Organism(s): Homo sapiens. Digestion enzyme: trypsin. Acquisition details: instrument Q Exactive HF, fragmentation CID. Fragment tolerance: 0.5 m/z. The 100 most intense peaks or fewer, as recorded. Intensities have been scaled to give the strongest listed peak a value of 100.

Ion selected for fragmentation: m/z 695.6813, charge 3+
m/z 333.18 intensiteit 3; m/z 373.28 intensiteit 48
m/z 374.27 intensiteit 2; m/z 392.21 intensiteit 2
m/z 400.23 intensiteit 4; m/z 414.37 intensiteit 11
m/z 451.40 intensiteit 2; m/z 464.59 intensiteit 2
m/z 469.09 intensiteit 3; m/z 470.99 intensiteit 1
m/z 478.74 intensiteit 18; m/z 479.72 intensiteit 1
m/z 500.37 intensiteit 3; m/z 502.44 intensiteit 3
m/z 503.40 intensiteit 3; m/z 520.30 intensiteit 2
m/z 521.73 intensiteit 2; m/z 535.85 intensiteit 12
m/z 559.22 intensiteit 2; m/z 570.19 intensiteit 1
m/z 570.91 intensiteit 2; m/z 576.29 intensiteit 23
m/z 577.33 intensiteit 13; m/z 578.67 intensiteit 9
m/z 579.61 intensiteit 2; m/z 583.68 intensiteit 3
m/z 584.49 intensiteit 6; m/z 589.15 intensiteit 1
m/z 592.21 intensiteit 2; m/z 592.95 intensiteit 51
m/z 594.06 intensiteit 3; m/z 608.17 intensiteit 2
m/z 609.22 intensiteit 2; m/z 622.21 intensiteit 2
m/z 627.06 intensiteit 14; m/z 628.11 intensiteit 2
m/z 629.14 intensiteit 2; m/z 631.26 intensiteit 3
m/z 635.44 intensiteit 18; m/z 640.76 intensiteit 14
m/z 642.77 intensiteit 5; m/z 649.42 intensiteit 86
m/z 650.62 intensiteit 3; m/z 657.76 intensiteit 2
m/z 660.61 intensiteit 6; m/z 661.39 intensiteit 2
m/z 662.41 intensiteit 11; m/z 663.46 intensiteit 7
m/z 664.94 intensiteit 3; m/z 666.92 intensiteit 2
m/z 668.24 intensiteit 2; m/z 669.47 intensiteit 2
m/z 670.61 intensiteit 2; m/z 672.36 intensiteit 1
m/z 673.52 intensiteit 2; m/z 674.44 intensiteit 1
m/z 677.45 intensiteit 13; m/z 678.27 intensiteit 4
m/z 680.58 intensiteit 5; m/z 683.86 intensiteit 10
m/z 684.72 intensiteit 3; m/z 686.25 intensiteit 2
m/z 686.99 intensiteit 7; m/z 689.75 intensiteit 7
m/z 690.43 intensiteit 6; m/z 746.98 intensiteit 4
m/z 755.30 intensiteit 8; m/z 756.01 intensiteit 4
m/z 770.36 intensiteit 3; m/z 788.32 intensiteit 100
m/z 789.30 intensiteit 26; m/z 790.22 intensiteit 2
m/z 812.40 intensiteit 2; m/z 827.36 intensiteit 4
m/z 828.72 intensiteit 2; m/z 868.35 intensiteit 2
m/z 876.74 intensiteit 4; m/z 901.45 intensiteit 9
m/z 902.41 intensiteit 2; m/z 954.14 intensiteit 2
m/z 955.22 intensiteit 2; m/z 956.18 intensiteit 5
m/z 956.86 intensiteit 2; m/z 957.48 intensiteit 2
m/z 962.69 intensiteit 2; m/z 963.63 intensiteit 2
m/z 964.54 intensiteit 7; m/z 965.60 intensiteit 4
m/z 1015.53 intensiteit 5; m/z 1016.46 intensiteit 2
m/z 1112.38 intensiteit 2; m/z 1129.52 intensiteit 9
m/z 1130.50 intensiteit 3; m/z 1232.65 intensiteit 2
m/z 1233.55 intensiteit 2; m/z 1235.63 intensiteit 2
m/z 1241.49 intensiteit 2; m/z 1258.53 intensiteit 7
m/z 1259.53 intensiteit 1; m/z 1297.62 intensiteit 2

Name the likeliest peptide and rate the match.
[+304.2071]-SQGLHENNIPDNETGR
Posterior probability: 99%
Other possibilities: -

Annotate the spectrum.
333.18 y3 +TGR, 576.29 y5 +NE, 788.32 y7 +PD, 901.45 y8 +I, 1015.53 y9 +N, 1129.52 y10 +N, 1258.53 y11 +E, 690.43 b4, 414.37 b5²⁺ +H, 478.74 b6²⁺ +E, 535.85 b7²⁺ +N, 592.95 b8²⁺ +N, 649.42 b9²⁺ +I, 956.18 b15²⁺, 770.36 y7-H2O, 1241.49 y11-NH3, 662.41 a4, 640.76 b9-H2O²⁺ or b9-NH3²⁺, 755.30 b11²⁺ or y13²⁺, 789.30 y7 iso1, 902.41 y8 iso1, 1016.46 y9 iso1, 1130.50 y10 iso1, 1259.53 y11 iso1

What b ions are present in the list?
b4, b5, b6, b7, b8, b9 and b15.

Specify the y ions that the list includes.
y3, y5, y7, y8, y9, y10 and y11.

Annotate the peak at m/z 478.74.
Assignment for m/z 478.74: b6²⁺, i.e. the first 6 residues (SQGLHE), charge 2+.

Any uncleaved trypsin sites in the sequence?
Count: 0.